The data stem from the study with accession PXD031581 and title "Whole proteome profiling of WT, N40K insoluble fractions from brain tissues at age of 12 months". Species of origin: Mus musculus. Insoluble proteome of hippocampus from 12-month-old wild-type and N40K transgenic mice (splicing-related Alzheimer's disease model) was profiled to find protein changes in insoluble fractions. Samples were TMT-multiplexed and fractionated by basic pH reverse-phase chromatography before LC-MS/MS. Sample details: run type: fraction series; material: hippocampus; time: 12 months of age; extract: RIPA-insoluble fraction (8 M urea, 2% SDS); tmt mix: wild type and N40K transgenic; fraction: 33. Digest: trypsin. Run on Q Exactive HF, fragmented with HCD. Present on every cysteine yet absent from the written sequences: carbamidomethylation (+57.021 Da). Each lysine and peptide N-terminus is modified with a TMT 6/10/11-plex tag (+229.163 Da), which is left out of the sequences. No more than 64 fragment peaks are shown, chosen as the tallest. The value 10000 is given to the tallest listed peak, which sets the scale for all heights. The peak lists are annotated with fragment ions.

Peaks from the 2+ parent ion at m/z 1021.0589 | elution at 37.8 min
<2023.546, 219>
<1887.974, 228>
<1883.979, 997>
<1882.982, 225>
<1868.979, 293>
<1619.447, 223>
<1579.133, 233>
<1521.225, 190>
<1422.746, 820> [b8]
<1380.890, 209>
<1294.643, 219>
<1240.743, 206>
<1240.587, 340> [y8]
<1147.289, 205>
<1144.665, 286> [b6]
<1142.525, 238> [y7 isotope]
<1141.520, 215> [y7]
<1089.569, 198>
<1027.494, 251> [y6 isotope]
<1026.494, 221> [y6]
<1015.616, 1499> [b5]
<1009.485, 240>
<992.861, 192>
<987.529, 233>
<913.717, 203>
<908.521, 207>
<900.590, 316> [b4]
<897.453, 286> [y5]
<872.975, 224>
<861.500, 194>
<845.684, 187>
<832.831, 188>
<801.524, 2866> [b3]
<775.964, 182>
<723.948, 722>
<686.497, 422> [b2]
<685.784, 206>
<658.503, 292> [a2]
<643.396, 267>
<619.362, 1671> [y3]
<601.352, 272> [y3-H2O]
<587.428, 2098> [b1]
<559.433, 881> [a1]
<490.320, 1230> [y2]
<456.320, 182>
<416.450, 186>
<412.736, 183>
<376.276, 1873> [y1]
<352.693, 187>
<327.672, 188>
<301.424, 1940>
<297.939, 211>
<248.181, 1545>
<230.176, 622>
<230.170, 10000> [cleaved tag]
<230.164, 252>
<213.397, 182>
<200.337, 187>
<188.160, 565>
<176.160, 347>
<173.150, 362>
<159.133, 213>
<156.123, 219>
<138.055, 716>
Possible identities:
1) KVDVDEYDENK: 99%
Modifications: only the fixed ones
Theoretical neutral mass: 2040.0984 Da
Precursor mass error: +2.4 ppm
Source protein: Actin-related protein 2/3 complex subunit 5 (Arpc5, Q9CPW4)
Position in protein: 13-23
Residues whose order the peaks leave open: Y7-D8